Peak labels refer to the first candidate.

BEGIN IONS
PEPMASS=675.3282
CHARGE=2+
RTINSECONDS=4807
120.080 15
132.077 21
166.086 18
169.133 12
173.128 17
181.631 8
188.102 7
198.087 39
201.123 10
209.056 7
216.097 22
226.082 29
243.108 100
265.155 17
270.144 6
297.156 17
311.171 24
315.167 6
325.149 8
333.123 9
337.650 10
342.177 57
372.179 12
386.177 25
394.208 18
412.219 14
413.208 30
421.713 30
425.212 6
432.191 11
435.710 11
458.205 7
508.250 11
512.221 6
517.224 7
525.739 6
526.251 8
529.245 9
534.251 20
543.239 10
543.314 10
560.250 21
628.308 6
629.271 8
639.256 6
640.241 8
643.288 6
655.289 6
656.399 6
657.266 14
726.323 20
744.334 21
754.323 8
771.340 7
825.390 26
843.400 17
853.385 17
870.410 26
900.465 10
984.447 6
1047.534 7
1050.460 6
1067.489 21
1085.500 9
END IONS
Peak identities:
ion	m/z
y1+ +F	166.086
y2+ +V	265.155
b2+ +NQ	243.108
b3+ +V	342.177
b4+ +A	413.208
b5+ +M[+15.9949]	560.250
b7+ +NP	771.340
b8+ +V	870.410
b9+ +N	984.447
b10+ +T	1085.500
b2-NH3+	226.082
b3-NH3+	325.149
b6-NH3+	657.266
b7-NH3+	754.323
b8-NH3+	853.385
b10-H2O+	1067.489
int(TV-CO)	173.128
int(NT-CO)	188.102
int(NT-H2O)	198.087
int(TV)	201.123
int(NT)	216.097
int(VNT-H2O)	297.156
int(NPV)	311.171
int(VNT)	315.167
int(AM[+15.9949]N)	333.123
int(PVNT)	412.219
int(NPVN)	425.212
int(VAM[+15.9949]N)	432.191
int(M[+15.9949]NPV)	458.205
Imm-F	120.080
Peptide: NQVAM[+15.9949]NPVNTVF
Match confidence: almost certain, 99%
Alternative assignments: none
Mods: oxidation on M5
Elemental formula: C58H92N16O19S
Monoisotopic mass: 1348.6445 Da
Mass error: -2.0 ppm
Intensity explained: 60%
Observed mass: 1348.642 Da
Peptide ends: one end was not made by the enzyme
Residues the ladder does not order: N1-Q2, N6-P7

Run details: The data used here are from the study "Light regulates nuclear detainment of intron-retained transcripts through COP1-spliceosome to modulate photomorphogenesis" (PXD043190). Origin (species): Arabidopsis thaliana. Recorded for this sample: genotype: DCS2 overexpression (YFP tag); treatment: immunoprecipitation bait DCS2 (YFP tag). The protein sample was treated with trypsin for digestion. MS/MS on Orbitrap Fusion, fragmentation by HCD.